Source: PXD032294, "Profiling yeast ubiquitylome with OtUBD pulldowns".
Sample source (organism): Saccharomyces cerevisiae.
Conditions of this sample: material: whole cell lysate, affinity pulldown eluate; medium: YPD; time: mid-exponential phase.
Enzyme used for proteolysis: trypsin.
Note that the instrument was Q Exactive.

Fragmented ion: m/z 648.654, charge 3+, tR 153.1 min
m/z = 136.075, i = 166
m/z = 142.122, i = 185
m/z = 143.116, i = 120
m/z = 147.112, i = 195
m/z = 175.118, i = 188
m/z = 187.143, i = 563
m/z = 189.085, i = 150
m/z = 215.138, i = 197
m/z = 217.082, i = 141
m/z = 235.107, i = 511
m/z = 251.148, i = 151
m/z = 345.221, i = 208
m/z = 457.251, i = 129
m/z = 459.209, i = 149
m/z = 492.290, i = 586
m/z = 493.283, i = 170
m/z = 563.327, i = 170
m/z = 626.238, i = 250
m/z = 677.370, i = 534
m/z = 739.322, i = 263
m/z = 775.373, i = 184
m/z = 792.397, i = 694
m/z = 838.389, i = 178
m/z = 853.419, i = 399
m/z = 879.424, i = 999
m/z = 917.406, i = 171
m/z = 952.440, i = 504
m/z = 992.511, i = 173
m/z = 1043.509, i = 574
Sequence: C(+45.99)PHLEIVNLSDNAFGLR - near certain
Mods: methylthio (MMTS) blocking on C1
Molecular formula: C84H134N24O25S2
Cleavages seen: 11 of 16
From protein: Ran GTPase-activating protein 1 (RNA1, P11745)
Position in protein: 107-123
Organism: Saccharomyces cerevisiae
Precursor neutral mass: 1942.940 Da
Fragment matches: y1 = 175.118; y3 = 345.221; y4 = 492.290; y5 = 563.327; y6 = 677.370; y7 = 792.397; y8 = 879.424; y9 = 992.511; b5 = 626.238; b6 = 739.322; b7 = 838.389; b8 = 952.440; y7-NH3 = 775.373; int HL = 251.148